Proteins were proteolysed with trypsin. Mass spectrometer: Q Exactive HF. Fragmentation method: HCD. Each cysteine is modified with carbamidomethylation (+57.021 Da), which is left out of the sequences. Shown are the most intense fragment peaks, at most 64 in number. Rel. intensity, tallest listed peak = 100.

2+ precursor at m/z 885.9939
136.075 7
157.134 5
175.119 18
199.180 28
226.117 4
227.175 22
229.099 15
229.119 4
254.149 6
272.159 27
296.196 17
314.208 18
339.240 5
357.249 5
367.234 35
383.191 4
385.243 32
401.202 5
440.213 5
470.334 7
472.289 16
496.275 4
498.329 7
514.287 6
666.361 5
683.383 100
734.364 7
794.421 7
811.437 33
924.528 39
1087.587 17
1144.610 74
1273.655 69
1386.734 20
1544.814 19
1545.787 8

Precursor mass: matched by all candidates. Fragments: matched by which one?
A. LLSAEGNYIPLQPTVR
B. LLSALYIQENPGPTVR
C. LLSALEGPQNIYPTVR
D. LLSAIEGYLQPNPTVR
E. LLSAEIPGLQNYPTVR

Answer: D (LLSAIEGYLQPNPTVR). Tally of matched b and y ions: 8 for A, 9 for B, 11 for C, 14 for D and 9 for E.

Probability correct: 99%
Peak labels: 683.383: y6+, 1144.610: y10+, 1273.655: y11+, 924.528: y8+, 367.234: b4-H2O+, 811.437: y7+, 385.243: b4+, 199.180: a2+, 272.159: int(LSA), 227.175: b2+, 1386.734: y12+, 1544.814: y14+, 314.208: b3+, 175.119: y1+, 296.196: b3-H2O+, 1087.587: y9+, 472.289: y4+, 136.075: Imm-Y, 794.421: y7-NH3+, 498.329: b5+, 470.334: a5+, 254.149: int(LSA-H2O), 401.202: int(SAIE), 357.249: a4+, 666.361: y6-NH3+, 226.117: int(QP)